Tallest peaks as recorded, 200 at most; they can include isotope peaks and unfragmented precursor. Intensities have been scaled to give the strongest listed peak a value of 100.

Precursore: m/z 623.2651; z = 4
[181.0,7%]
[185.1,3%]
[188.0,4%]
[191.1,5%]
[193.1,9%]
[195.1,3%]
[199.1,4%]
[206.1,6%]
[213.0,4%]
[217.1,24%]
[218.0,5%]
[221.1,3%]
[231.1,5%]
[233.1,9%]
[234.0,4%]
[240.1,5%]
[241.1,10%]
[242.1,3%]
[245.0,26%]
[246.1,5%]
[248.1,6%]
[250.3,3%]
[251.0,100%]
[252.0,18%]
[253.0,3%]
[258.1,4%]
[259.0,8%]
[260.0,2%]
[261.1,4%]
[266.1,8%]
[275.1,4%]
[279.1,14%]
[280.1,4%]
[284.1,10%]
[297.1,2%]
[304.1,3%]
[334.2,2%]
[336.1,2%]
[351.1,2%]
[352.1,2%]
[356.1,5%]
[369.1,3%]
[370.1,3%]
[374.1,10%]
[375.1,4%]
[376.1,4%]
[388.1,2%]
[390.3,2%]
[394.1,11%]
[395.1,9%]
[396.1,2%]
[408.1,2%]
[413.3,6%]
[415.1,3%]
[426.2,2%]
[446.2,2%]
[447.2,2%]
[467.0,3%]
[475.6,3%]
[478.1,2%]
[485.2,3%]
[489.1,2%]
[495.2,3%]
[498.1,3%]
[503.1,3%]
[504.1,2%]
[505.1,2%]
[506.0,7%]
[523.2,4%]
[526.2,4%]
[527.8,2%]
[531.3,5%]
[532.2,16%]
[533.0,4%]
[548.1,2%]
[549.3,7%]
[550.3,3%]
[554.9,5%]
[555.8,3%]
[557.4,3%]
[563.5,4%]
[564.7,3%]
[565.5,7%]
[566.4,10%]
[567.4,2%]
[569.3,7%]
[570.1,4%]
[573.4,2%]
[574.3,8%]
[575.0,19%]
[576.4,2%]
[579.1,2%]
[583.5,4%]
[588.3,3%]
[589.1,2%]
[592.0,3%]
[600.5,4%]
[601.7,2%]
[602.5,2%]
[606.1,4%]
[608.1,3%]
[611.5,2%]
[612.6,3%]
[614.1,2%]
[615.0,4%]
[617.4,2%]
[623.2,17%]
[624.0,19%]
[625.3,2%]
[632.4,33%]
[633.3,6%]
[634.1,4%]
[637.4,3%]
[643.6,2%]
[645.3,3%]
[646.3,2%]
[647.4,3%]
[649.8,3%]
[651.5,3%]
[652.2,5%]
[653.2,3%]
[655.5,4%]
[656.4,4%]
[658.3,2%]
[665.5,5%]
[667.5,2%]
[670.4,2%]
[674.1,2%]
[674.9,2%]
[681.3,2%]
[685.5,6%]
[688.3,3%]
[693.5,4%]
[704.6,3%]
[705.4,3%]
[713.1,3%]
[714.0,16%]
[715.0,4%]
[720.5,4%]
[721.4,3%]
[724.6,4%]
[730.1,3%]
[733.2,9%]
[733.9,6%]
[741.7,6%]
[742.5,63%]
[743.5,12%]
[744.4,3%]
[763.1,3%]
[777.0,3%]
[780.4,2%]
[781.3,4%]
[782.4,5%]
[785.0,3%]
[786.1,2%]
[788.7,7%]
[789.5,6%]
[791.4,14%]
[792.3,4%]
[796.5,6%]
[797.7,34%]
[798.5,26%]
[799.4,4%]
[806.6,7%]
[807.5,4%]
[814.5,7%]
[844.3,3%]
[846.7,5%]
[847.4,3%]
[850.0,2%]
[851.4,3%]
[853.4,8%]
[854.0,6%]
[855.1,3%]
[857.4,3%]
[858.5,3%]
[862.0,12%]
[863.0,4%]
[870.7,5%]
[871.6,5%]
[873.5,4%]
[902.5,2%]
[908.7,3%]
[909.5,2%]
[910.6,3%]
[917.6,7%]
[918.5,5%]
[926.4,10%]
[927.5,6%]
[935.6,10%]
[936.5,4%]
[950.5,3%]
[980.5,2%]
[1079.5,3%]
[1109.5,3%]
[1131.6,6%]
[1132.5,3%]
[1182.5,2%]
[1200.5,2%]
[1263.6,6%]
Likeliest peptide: DYDEEEQGYDS(ph)EK(+8)EK(+8)K(+8)EEK(+8)
Chance of being right: 0.99
Close rivals: none
Chemical formula: C75[13C]24H149N16[15N]8O47P
Calculated monoisotopic mass: 2489.0313 Da
Share of listed intensity explained: 30%
Bond coverage: 11 of 18
Source protein: Serine/arginine-rich splicing factor 11 (SRSF11, Q05519)
Precursor neutral mass: 2489.031 Da
Assigned peaks:
| m/z | ion |
|---|---|
| 251.0 | a2 |
| 266.1 | y2-H2O |
| 279.1 | b2 |
| 284.1 | y2 |
| 394.1 | b3 |
| 413.3 | y3 |
| 532.2 | y4-NH3 |
| 533.0 | y4-NH3 iso1 |
| 549.3 | y4 |
| 550.3 | y4 iso1 |
| 575.0 | y9-H3PO4^2+ |
| 632.4 | y10-H3PO4^2+ |
| 652.2 | b5 |
| 653.2 | b5 iso1 |
| 685.5 | y5 |
| 714.0 | y11-H3PO4^2+ |
| 742.5 | y12-H3PO4^2+ |
| 781.3 | b6 |
| 791.4 | y12^2+ |
| 814.5 | y6 |
| 935.6 | y15-H3PO4^2+ |
| 950.5 | y7 |

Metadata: Organism(s): Homo sapiens. Data were collected on Orbitrap Fusion. Fragment tolerance: 0.5 m/z.